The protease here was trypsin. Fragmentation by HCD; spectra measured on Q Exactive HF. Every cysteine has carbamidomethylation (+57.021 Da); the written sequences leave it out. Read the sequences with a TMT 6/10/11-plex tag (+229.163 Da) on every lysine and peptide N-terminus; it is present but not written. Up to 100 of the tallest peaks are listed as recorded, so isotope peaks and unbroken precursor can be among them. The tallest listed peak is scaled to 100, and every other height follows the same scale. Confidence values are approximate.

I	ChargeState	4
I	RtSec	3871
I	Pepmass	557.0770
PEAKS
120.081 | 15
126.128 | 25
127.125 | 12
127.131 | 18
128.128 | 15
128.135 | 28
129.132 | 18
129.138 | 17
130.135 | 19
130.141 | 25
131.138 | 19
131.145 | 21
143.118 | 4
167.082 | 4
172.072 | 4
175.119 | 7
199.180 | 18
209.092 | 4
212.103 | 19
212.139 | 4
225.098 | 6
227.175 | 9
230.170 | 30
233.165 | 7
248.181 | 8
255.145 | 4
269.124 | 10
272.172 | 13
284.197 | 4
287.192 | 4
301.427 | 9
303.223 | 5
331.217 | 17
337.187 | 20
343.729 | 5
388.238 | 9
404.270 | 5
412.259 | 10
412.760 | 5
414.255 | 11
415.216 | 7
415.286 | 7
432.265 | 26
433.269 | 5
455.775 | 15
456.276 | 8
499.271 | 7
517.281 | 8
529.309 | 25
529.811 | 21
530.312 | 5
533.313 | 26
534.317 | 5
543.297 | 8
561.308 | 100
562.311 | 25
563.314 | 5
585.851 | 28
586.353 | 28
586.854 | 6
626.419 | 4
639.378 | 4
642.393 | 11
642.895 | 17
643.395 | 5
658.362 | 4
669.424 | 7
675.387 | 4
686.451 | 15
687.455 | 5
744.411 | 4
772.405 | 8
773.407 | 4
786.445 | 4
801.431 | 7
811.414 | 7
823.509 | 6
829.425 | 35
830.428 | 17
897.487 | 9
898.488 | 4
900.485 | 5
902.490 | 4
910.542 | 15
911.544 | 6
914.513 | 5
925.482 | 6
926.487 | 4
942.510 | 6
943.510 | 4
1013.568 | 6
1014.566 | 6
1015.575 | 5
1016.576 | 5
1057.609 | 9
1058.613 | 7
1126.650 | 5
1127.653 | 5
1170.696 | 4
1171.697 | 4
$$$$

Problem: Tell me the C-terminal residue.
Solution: Arginine [R].

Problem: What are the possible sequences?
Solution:
1. TTEPNGLILFSHGKPR: high, 99%

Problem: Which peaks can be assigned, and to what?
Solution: immonium F = 120.08, reporter = 126.13, reporter = 127.13, reporter = 127.13, reporter = 128.13, reporter = 128.14, reporter = 129.13, reporter = 129.14, reporter = 130.14, reporter = 130.14, reporter = 131.14, reporter = 131.15, int(NG) = 172.07, y1+ = 175.12, int(LI-CO) = 199.18, int(PN) = 212.10, int(SH) = 225.10, int(LI) = 227.18, tag ion = 230.17, y2-NH3+ = 255.15, int(PNG) = 269.12, y2+ = 272.17, int(GLI) = 284.20, a1+ = 303.22, b1+ = 331.22, y4++ = 343.73, a2+ = 404.27, y5++ = 412.26, y5++ isotope = 412.76, b2-H2O+ = 414.26, int(GK) = 415.29, b2+ = 432.27, b2+ isotope = 433.27, y6++ = 455.78, y6++ isotope = 456.28, y7++ = 529.31, y7++ isotope = 529.81, y7++ 2nd isotope = 530.31, a3+ = 533.31, a3+ isotope = 534.32, b3-H2O+ = 543.30, b3+ = 561.31, b3+ isotope = 562.31, b3+ 2nd isotope = 563.31, y8++ = 585.85, y8++ isotope = 586.35, y8++ 2nd isotope = 586.85, int(SHGK) = 639.38, y9++ = 642.39, b4+ = 658.36, y4-NH3+ = 669.42, y4+ = 686.45, y4+ isotope = 687.46, a5+ = 744.41, b5+ = 772.41, b5+ isotope = 773.41, a6+ = 801.43, b6-H2O+ = 811.41, y5+ = 823.51, b6+ = 829.43, b6+ isotope = 830.43, y6+ = 910.54, y6+ isotope = 911.54, a7+ = 914.51, b7-NH3+ = 925.48, b7-NH3+ isotope = 926.49, b7+ = 942.51, b7+ isotope = 943.51, y7+ = 1057.61, y7+ isotope = 1058.61, y8+ = 1170.70, y8+ isotope = 1171.70